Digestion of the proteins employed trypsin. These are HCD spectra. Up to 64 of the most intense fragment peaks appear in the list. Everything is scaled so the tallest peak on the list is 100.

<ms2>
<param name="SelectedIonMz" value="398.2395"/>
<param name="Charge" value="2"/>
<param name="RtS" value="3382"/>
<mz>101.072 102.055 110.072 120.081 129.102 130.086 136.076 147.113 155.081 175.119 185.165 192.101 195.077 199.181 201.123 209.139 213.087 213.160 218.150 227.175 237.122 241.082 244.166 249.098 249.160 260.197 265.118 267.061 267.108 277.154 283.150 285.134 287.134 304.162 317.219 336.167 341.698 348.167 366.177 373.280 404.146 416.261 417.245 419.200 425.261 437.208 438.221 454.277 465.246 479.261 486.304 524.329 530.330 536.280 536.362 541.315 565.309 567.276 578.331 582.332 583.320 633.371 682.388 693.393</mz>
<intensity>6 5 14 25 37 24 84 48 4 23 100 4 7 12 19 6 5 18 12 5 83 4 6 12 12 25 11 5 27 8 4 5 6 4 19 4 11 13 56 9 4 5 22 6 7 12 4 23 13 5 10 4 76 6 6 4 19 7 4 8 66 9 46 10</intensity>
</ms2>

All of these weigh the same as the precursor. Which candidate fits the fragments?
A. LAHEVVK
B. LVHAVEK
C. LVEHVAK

The answer is C.

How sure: confident
Labelled peaks: 147.113 -> y1 | 218.150 -> y2 | 317.219 -> y3 | 454.277 -> y4 | 583.320 -> y5 | 682.388 -> y6 | 341.698 -> y6 2+ | 213.160 -> b2 | 479.261 -> b4 | 578.331 -> b5 | 129.102 -> y1-H2O | 130.086 -> y1-NH3 | 201.123 -> y2-NH3 | 565.309 -> y5-H2O | 185.165 -> a2 | 348.167 -> internal-VEH-H2O | 366.177 -> internal-VEH | 465.246 -> internal-VEHV | 102.055 -> imm(E) | 110.072 -> imm(H)